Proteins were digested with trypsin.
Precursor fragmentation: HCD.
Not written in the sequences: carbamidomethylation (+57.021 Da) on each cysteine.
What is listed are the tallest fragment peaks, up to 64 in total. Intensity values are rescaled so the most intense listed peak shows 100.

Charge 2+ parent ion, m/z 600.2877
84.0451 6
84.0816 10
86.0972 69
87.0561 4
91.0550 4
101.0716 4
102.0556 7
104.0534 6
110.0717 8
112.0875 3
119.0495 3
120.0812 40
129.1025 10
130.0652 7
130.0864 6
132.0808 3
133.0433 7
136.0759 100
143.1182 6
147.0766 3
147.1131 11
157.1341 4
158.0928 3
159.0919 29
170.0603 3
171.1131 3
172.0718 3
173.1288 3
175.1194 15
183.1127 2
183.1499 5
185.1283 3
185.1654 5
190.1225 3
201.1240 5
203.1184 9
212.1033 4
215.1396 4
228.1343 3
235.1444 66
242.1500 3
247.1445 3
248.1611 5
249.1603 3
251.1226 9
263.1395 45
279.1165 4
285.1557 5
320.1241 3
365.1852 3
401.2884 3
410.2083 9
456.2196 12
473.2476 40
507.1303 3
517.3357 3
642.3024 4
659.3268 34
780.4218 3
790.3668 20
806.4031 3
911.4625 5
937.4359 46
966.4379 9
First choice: YVFMWPNSR
Confidence: almost certain, 99%
Runners-up: none
Stretches of unproven order: Y1-V2, P6-S8
Peaks accounted for:
- 136.0759: immonium Y
- 235.1444: a2
- 937.4359: y7
- 263.1395: b2
- 473.2476: y4
- 120.0812: immonium F
- 659.3268: y5
- 159.0919: immonium W
- 790.3668: y6
- 175.1194: y1
- 456.2196: y4-NH3
- 251.1226: int FM-CO
- 410.2083: b3
- 104.0534: immonium M
- 642.3024: y5-NH3
- 87.0561: immonium N
- 212.1033: int PN
- 279.1165: int FM
- 247.1445: int VF
- 158.0928: y1-NH3
- 112.0875: immonium R-NH3